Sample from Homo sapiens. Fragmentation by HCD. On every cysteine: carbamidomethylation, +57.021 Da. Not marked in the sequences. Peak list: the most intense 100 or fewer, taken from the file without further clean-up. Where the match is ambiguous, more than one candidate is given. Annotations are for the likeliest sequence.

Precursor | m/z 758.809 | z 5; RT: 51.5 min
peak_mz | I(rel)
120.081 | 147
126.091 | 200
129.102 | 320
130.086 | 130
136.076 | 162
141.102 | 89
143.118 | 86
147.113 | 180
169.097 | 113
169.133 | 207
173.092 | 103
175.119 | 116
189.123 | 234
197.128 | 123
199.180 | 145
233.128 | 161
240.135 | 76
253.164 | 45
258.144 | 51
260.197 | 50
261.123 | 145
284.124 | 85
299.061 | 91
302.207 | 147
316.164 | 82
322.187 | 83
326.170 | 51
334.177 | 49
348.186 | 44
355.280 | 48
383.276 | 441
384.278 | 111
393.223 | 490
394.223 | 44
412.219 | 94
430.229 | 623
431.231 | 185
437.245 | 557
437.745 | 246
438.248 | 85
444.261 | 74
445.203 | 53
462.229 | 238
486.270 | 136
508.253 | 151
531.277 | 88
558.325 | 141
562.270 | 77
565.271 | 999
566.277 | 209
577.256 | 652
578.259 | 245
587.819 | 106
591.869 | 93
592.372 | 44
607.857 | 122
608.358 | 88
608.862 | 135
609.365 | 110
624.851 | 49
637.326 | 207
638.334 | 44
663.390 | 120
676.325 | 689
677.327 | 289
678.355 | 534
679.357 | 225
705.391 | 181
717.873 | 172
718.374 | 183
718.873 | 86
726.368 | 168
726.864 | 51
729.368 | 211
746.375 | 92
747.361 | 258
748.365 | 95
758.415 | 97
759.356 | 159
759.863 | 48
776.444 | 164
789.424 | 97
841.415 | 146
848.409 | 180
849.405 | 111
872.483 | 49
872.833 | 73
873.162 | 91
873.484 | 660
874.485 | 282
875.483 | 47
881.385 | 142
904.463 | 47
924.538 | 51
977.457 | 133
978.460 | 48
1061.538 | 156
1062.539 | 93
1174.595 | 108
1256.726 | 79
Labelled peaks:
| m/z | ion |
|---|---|
| 147.113 | y1 +K |
| 348.186 | y3 +NS |
| 462.229 | y4 +N |
| 577.256 | y5 +D |
| 676.325 | y6 +V |
| 747.361 | y7 +A |
| 848.409 | y8 +T |
| 977.457 | y9 +E |
| 129.102 | y1-H2O |
| 130.086 | y1-NH3 |
| 445.203 | y4-NH3 |
| 746.375 | b7-H2O |
| 326.170 | internal EPV |
| 383.276 | internal RIL |
| 120.081 | imm. F |
| 384.278 | internal RIL+i |
| 578.259 | y5+i |
| 677.327 | y6+i |
| 748.365 | y7+i |
| 849.405 | y8+i |
| 978.460 | y9+i |
Peptide candidates:
- [+42.0106]-HSAEILAEIARILRPGGCLFLKEPVETAVDNNSK	90%
Elemental formula: C166H273N47O52S; Intensity explained: 27%; Backbone bonds with an ion: 8 of 33; From protein: Anamorsin (CIAPIN1, Q6FI81); Location: 75-108; Precursor neutral mass: 3789.009 Da